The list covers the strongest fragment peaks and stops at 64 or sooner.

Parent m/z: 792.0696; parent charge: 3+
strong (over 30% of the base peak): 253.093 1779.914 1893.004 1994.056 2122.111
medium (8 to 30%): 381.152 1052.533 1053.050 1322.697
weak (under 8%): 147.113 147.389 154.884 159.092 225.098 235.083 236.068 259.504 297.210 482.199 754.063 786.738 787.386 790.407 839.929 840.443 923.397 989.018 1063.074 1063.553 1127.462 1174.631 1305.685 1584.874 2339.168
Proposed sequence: DHQTLTVQEMPERAPAGQLPR
Match confidence: probable
Mods: none
Molecular formula: C100H164N32O33S
Monoisotopic mass: 2373.1859 Da
Precursor error: +0.4 ppm
Explained intensity: 83%
Cleavages seen: 7 of 20
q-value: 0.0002
Residues the ladder does not order: D1-H2, Q8-E9, M10-R21
Peak assignments:
* 1322.697 = y12
* 790.407 = y14^2
* 839.929 = y15^2
* 1779.914 = y16
* 1893.004 = y17
* 1994.056 = y18
* 2122.111 = y19
* 253.093 = b2
* 381.152 = b3
* 482.199 = b4
* 1174.631 = y11-NH3
* 1305.685 = y12-NH3
* 989.018 = y18-NH3^2
* 1053.050 = y19-NH3^2
* 235.083 = b2-H2O
* 225.098 = a2

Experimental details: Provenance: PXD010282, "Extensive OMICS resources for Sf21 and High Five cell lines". Organisms in this study: Spodoptera frugiperda and Trichoplusia ni. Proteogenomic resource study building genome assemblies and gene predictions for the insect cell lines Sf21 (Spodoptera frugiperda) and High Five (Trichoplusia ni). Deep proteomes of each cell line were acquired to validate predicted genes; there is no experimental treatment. The sample: strain: High Five; material: cells; extract: tryptic peptides, high pH reversed-phase prefractionated; method: MaxQuant Andromeda peak list, HCD FTMS. Protein cleavage by trypsin. The peak lists were processed by MaxQuant, which moves fragments of known charge to their 1+ m/z.